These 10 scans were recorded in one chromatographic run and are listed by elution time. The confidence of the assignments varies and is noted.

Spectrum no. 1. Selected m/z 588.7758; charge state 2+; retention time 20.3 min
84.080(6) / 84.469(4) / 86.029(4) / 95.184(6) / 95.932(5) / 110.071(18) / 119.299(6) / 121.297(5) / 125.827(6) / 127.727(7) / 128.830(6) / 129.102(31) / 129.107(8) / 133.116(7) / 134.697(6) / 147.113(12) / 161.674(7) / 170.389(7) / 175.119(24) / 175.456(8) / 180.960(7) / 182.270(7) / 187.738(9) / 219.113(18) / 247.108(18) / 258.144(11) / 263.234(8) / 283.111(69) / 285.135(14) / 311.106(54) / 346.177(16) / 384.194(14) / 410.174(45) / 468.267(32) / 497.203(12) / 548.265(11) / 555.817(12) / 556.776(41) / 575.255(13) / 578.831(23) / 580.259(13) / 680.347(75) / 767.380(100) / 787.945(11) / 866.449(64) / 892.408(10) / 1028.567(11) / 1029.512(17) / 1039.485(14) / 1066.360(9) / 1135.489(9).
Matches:
1) M(ox)YVSPDH(cam)VR	75%
2) anything else	25%
What each peak is: 767.380 y6; 680.347 y5; 283.111 a2; 866.449 y7; 311.106 b2; 410.174 b3; 556.776 precursor-CH4SO^2; 468.267 y3; 175.119 y1; 110.071 imm. H; 247.108 b2-CH4SO; 1029.512 y8; 346.177 b3-CH4SO; 384.194 y6^2; 580.259 precursor-NH3^2; 497.203 b4

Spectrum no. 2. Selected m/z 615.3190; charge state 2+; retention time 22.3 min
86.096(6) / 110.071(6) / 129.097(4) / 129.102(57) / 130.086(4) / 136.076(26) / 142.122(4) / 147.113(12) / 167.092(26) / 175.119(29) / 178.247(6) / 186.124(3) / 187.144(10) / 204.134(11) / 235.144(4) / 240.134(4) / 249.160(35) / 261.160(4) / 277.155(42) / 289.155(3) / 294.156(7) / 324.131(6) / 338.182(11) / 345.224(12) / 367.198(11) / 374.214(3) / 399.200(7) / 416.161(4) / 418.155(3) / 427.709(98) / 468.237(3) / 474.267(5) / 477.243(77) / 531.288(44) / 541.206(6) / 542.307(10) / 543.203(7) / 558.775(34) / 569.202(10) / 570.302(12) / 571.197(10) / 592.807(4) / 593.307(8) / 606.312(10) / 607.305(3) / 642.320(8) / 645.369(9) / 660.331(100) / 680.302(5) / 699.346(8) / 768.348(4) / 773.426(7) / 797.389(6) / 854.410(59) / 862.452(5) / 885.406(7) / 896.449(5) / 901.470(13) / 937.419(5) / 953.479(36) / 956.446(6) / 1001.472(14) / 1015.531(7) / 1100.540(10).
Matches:
1) LYVH(cam)EGEAVR	75%
2) anything else	25%
What each peak is: 660.331 y6; 427.709 y7^2; 477.243 y8^2; 854.410 y7; 531.288 y5; 277.155 b2; 953.479 y8; 249.160 a2; 558.775 y9^2; 175.119 y1; 136.076 imm. Y; 570.302 b4; 345.224 y3; 606.312 precursor-H2O^2; 542.307 a4; 699.346 b5; 642.320 y6-H2O; 885.406 b7; 294.156 internal-VH(cam); 956.446 b8; 110.071 imm. H; 86.096 imm. L/I; 324.131 internal-H(cam)E; 474.267 y4; 468.237 y8-H2O^2

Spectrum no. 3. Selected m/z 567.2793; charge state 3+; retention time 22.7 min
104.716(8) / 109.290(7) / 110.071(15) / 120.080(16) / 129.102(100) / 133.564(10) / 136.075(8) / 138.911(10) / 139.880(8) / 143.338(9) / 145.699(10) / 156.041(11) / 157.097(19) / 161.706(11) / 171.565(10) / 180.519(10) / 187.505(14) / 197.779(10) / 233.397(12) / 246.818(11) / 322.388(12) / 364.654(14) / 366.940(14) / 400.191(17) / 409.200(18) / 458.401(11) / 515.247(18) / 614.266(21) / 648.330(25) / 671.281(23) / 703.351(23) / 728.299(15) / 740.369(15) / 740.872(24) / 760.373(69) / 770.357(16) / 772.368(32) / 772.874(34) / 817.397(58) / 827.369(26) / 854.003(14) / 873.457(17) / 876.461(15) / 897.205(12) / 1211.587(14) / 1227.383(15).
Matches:
1) GVTM(ox)H(cam)EVIGGFSHQK	60%
2) GVTM(ox)HEVIGGFSH(cam)QK	10%
3) anything else	30%
The fragments leave the site open.
What each peak is for the first candidate: 129.102 a2; 760.373 y7; 772.874 y13^2 M+1; 772.368 y13^2; 827.369 b7; 648.330 y11^2; 740.872 y13-CH4SO^2 M+1; 703.351 y6; 157.097 b2; 515.247 y13^3; 873.457 y8; 120.080 imm. F; 728.299 b6; 740.369 y13-CH4SO^2; 876.461 b8-CH4SO; 110.071 imm. H; 364.654 b6^2

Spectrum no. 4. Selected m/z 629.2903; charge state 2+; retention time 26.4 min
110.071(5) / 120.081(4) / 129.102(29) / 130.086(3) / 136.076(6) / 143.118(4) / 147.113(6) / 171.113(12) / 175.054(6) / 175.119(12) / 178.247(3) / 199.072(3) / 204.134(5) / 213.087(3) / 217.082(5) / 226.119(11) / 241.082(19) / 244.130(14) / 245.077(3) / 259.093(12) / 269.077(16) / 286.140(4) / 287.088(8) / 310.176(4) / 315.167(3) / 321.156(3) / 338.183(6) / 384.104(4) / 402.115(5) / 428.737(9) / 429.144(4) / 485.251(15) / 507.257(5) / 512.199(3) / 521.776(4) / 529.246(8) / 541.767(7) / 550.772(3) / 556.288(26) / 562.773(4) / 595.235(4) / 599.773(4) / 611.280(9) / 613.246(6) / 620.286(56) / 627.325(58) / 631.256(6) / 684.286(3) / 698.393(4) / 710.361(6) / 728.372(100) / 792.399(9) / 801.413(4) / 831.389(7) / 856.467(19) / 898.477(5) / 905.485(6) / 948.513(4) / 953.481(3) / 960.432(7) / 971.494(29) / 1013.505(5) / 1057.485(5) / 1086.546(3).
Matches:
1) (ac)-DEDKTAAFYR	90%
What each peak is: 728.372 y6; 627.325 y5; 620.286 precursor-H2O^2; 971.494 y8; 556.288 y4; 856.467 y7; 269.077 b2-H2O; 485.251 y3; 244.130 internal-DK; 175.119 y1; 259.093 a2; 428.737 y7^2; 287.088 b2; 541.767 y9-H2O^2; 631.256 b5; 710.361 y6-H2O; 136.076 imm. Y; 338.183 y2; 613.246 b5-H2O; 402.115 b3; 217.082 internal-ED-CO; 120.081 imm. F; 384.104 b3-H2O; 512.199 b4-H2O; 684.286 b6-H2O; 321.156 y2-NH3; 550.772 y9^2; 953.481 y8-H2O; 245.077 internal-ED

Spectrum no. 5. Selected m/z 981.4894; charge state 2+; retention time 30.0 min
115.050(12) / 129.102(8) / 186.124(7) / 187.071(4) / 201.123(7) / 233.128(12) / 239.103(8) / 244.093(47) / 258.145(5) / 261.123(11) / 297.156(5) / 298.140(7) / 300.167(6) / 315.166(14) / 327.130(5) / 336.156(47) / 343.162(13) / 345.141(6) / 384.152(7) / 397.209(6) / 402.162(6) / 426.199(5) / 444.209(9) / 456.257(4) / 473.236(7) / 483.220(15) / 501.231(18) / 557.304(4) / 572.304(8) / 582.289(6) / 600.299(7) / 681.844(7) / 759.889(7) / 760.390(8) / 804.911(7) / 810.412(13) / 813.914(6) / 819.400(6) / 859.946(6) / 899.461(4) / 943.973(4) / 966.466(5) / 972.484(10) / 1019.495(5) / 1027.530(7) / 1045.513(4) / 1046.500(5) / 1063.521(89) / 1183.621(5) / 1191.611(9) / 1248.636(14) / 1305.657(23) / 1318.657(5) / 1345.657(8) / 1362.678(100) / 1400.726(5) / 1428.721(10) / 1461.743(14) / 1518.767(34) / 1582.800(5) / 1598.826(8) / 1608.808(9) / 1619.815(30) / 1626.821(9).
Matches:
1) GGEVTGVGGGKPFREPTPYG	99%
What each peak is: 1362.678 y13; 1063.521 y9; 244.093 b3; 336.156 y3; 1518.767 y15; 1619.815 y16; 1305.657 y12; 501.231 b6; 483.220 b6-H2O; 315.166 a4; 1248.636 y11; 1461.743 y14; 343.162 b4; 810.412 y16^2; 115.050 b2; 233.128 internal-PY-CO; 261.123 internal-PY; 972.484 precursor-H2O^2; 1428.721 b15; 1608.808 b17-H2O; 1191.611 y10; 1626.821 b17; 444.209 b5; 1598.826 a17; 760.390 y15^2 M+1; 1345.657 y13-NH3; 572.304 a7; 239.103 y2; 473.236 a6; 600.299 b7; 201.123 internal-VT; 681.844 y13^2; 186.124 internal-GK; 759.889 y15^2; 804.911 b17-H2O^2; 582.289 b7-H2O; 859.946 y17^2; 300.167 internal-GGGK; 813.914 b17^2; 819.400 y7; 1400.726 a15; 966.466 y8; 258.145 internal-VTG; 1046.500 y9-NH3; 426.199 b5-H2O; 899.461 b11; 187.071 internal-GE; 943.973 b19^2; 1045.513 y9-H2O

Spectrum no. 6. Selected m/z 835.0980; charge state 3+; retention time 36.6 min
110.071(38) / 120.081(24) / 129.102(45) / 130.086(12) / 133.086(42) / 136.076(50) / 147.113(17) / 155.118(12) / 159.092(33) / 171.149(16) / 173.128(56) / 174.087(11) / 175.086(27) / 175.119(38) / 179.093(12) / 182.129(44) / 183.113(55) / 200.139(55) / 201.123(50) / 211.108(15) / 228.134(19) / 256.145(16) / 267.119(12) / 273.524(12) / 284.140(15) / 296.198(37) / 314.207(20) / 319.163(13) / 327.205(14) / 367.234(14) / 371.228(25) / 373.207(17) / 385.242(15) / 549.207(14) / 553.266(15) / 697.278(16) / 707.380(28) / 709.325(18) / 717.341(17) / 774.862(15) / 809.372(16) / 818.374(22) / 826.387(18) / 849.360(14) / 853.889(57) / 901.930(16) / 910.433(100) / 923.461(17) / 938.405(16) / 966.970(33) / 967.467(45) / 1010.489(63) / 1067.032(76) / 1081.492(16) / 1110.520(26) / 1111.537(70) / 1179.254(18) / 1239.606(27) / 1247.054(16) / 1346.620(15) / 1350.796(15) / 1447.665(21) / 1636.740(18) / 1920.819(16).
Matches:
1) ITRISILASDGHQTSSEGSFQIR	99%
What each peak is: 910.433 y17^2; 1067.032 y20^2; 1111.537 y10; 1010.489 y9; 853.889 y16^2; 967.467 y18^2 M+1; 175.119 y1; 110.071 imm. H; 296.198 internal-ISI-H2O; 966.970 y18^2; 707.380 y6; 1239.606 y11; 120.081 imm. F; 818.374 y15^2; 314.207 internal-ISI; 923.461 y8; 717.341 y13^2; 809.372 y15-H2O^2; 774.862 y14^2; 385.242 internal-SILA

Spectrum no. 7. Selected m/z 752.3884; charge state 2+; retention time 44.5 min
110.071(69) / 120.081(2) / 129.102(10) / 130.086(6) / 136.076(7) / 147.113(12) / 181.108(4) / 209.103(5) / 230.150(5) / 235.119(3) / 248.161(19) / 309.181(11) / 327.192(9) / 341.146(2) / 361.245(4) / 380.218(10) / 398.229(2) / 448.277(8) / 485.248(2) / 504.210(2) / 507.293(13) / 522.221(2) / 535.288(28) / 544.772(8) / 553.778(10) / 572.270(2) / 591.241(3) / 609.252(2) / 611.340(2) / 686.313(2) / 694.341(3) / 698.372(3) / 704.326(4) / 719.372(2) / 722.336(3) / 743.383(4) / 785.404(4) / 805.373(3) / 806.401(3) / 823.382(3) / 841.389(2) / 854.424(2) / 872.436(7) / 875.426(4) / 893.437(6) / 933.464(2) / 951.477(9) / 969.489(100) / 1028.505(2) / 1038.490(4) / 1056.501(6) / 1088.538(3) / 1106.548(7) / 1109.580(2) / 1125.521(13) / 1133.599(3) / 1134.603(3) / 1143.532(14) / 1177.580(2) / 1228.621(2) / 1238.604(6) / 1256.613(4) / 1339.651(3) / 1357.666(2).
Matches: no reliable match

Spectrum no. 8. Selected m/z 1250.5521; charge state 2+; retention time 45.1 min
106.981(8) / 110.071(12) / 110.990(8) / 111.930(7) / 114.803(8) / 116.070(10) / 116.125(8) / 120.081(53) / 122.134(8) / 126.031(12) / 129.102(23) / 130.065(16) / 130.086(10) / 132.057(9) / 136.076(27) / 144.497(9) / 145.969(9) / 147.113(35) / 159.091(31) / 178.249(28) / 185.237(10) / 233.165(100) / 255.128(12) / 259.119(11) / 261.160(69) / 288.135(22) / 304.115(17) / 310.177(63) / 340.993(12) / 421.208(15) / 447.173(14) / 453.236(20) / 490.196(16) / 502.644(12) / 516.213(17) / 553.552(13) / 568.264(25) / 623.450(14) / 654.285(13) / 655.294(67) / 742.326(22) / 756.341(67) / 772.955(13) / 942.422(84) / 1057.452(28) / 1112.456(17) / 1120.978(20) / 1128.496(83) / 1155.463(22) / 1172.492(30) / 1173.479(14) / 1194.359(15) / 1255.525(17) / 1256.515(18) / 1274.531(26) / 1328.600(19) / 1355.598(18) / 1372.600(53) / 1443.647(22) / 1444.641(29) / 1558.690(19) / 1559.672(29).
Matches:
1) FIVDDENSHDTVWWTSDE(me)YK	85%
2) FIVDDENSHDTVWWTSD(me)EYK	5%
The fragments leave the site open.
What each peak is for the first candidate: 233.165 a2; 942.422 y7; 1128.496 y8; 261.160 b2; 655.294 y5; 756.341 y6; 310.177 y2; 1372.600 b12; 120.081 imm. F; 147.113 y1; 159.091 imm. W; 1172.492 b10; 1444.641 y11 M+1; 1057.452 b9; 136.076 imm. Y; 568.264 y4; 129.102 y1-H2O; 1155.463 b10-NH3; 1443.647 y11; 288.135 internal-WT; 453.236 y3; 1328.600 y10; 1558.690 b13; 1355.598 b12-NH3; 1256.515 b11-NH3; 1255.525 b11-H2O; 304.115 internal-TSD; 490.196 internal-WTSD; 447.173 internal-TSDE(me); 110.071 imm. H; 130.086 y1-NH3

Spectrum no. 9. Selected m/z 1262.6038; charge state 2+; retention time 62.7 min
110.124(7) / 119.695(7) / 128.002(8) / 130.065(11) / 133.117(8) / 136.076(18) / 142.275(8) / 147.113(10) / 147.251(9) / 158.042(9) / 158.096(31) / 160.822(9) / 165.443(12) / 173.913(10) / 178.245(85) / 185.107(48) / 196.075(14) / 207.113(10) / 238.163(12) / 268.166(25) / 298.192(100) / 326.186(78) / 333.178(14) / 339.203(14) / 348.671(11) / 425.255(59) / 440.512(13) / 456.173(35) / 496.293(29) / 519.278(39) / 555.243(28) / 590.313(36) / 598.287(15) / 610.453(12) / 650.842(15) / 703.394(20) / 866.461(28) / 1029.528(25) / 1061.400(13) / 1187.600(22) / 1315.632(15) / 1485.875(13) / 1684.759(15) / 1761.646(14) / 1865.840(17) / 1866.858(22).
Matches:
1) (+26)-WIVAYGDNYTQSAYYLASVADK	85%
2) anything else	15%
What each peak is: 298.192 a2; 326.186 b2; 425.255 b3; 185.107 a1; 519.278 y5; 590.313 y6; 496.293 b4; 866.461 y8; 1029.528 y9; 1866.858 y17 M+1; 1187.600 y11; 703.394 y7; 136.076 imm. Y; 1865.840 y17; 333.178 y3; 147.113 y1

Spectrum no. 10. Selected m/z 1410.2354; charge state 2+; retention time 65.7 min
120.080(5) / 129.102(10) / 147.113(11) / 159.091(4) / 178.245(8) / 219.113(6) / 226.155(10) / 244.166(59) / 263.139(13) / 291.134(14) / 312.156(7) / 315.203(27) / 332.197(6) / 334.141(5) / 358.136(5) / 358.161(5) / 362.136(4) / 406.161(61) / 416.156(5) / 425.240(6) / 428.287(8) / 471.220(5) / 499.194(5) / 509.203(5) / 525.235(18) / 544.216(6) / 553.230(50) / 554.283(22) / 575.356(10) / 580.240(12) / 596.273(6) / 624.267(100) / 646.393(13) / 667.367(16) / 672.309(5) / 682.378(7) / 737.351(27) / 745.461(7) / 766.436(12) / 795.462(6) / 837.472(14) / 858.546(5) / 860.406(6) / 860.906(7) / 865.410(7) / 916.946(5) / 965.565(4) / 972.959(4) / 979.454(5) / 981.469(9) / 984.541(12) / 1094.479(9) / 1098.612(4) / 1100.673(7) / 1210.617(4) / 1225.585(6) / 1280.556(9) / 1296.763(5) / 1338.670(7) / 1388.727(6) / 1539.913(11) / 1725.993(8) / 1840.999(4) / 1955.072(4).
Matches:
1) (+26)-TYDFAIQNDWKPVDLEIVAFIAPK	90%
What each peak is: 624.267 b5; 406.161 b3; 244.166 y2; 553.230 b4; 315.203 y3; 737.351 b6; 554.283 internal-PVDLE; 525.235 a4; 667.367 internal-PVDLEI; 291.134 b2; 263.139 a2; 646.393 y6; 147.113 y1; 1539.913 y14; 575.356 y5; 129.102 y1-H2O; 226.155 y2-H2O; 981.469 b16^2; 1094.479 b9; 1280.556 b10; 1725.993 y15; 428.287 y4; 312.156 internal-PVD; 745.461 y7; 1100.673 y10; 860.906 b14^2 M+1; 865.410 b7; 332.197 internal-FAI; 219.113 internal-FA; 860.406 b14^2; 544.216 internal-QNDW; 425.240 internal-PVDL; 596.273 a5; 358.136 internal-QND; 1296.763 y12-H2O; 916.946 b15^2; 471.220 internal-IQND; 416.156 internal-NDW; 358.161 internal-DLE; 858.546 y8; 120.080 imm. F; 334.141 internal-DFA; 979.454 b8; 159.091 imm. W; 1098.612 y19^2; 1955.072 y17; 972.959 b16-NH3^2

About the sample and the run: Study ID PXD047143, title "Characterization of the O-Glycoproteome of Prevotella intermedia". Species of origin: Prevotella intermedia ATCC 25611 = DSM 20706. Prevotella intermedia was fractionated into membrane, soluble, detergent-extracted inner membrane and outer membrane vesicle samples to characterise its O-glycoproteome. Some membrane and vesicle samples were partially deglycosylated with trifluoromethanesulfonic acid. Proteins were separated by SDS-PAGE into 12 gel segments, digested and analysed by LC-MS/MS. The sample: strain: ATCC 25611. The proteins underwent trypsin digestion. Mass spectrometer: Orbitrap Fusion Lumos.